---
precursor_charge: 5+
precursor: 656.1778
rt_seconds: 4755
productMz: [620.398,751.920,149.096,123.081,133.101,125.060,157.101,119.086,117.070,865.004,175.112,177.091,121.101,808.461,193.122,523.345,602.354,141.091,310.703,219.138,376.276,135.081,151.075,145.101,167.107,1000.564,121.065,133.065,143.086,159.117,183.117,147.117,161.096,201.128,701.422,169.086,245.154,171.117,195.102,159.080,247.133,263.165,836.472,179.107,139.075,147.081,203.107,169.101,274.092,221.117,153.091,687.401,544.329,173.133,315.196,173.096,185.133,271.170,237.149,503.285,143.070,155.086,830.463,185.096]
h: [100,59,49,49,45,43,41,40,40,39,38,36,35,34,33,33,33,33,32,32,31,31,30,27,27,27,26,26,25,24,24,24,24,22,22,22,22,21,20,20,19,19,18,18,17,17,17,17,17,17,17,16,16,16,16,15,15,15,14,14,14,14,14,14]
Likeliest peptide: (+229.16)-C(+57.02)IVVEEGK(+229.16)EILVGDVGATITDPFK(+229.16)
Certainty: 99%
PTMs: a TMT 6/10/11-plex tag on the N-terminus, carbamidomethylation on C1, a TMT 6/10/11-plex tag on K8 and a TMT 6/10/11-plex tag on K24
Formula: C139[13C]12H249N30[15N]3O44S
Matched intensity: 28%
Cleavages seen: 13 of 23
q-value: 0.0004
Observed mass: 3275.853 Da
Annotation:
| m/z | ion |
|---|---|
| 310.70 | y3++ |
| 376.28 | y1 |
| 503.29 | b2 |
| 523.35 | y2 |
| 544.33 | internal-EGK(+229.16) |
| 602.35 | b3 |
| 620.40 | y3 |
| 687.40 | b8++ |
| 701.42 | b4 |
| 751.92 | b9++ |
| 808.46 | b10++ |
| 830.46 | b5 |
| 836.47 | y5 |
| 865.00 | b11++ |
| 1000.56 | b14++ |

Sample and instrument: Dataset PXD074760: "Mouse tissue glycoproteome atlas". Sample organism: Mus musculus. Sample details: strain: C57BL/6N; material: small intestine; extract: glycopeptide enriched (ZIC-HILIC); sex: 5 male and 5 female mice plus pooled reference in one TMT set. Protein cleavage by trypsin. Instrument = Orbitrap Exploris 240; fragmentation = HCD.